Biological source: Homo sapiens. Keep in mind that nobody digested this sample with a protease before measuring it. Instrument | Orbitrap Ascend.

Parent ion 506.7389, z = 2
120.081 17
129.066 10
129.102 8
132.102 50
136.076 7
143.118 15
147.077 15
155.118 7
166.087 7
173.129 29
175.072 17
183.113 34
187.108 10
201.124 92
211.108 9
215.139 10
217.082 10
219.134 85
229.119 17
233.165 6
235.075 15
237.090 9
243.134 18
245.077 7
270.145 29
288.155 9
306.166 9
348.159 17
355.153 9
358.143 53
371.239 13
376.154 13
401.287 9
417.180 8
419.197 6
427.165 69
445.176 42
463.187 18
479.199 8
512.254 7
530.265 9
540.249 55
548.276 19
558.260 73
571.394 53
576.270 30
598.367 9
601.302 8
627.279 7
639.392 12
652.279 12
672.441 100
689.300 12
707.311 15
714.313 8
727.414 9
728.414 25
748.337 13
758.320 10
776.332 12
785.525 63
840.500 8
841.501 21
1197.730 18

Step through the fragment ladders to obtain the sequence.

Precursor record: m/z 506.7389 | charge 2+ | neutral mass 1011.463 Da.

y ions in order from the C-terminus, measured from water plus a proton (19.018):
y1 132.102: +113.084 = L/I
y2 219.134: +87.032 = S
y3 306.166: +87.032 = S
Step from the final y ion to the whole peptide (MH+): 706.30 = unidentified residues

b ladder, starting at 1.007 for a proton, read from the N-terminus:
b2 229.119: +228.112 = tentatively D + L/I, or E + V, or M + P, order unknown
b3 376.154: +147.035 = M(+15.99)
b4 463.187: +87.033 = S
b5 576.270: +113.083 = L/I
b6 707.311: +131.041 = M
Spacing between the final b ion and MH+ minus water: 287.15 = tentatively M + R, order unknown

Result: <gap 228.112>M[Oxidation]SLMSSL, incomplete where a mass is shown. Read L as L or I.

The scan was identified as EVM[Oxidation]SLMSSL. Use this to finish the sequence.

228.112 = EV (calculated 228.111)
The whole peptide comes to 1011.462 Da, against 1011.463 measured.

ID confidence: confident, 99%
Fragment matches:
132.102  y1
201.124  a2
211.108  b2-18
219.134  y2
229.119  b2
288.155  y3-18
306.166  y3
348.159  a3
358.143  b3-18
376.154  b3
419.197  y4-18
445.176  b4-18
463.187  b4
479.199  internal-M[Oxidation]SLM
548.276  a5
558.260  b5-18
576.270  b5
689.300  b6-18
707.311  b6
776.332  b7-18
Likely interfering peptide: EVITGIRII, charge 2, m/z 507.32; its peaks: y3 401.287, y5 571.394, y6 672.441, y7 785.525